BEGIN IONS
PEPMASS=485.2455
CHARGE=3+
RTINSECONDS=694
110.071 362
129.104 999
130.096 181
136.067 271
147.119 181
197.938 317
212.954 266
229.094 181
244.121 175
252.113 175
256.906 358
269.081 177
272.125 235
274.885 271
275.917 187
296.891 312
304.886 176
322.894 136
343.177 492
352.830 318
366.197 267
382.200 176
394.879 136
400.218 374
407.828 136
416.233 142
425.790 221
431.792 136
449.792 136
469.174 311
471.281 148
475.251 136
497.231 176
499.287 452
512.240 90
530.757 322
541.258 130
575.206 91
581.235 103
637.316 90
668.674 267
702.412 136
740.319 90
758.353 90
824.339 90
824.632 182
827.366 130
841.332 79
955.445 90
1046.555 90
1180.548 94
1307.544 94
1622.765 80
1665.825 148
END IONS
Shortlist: {"GVKDVPTNNNHMK": "60%", "something unlisted": "40%"}
Precursor neutral mass: 1452.715 Da
Interpreted peaks:
  955.445 y8+
  400.218 b4+
  499.287 b5+
  740.319 y6-NH3+
  129.104 a2+
  110.071 immonium H

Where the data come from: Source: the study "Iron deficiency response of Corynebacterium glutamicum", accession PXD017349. Origin (species): Corynebacterium glutamicum ATCC 13032. Sample details: strain: ATCC 13032; genotype: wild type; material: cells; medium: glucose minimal medium; time: late exponential phase; treatment: regular iron; dose: 36 µM iron. The peptides come from proteins digested with trypsin. The instrument in this experiment was TripleTOF 6600.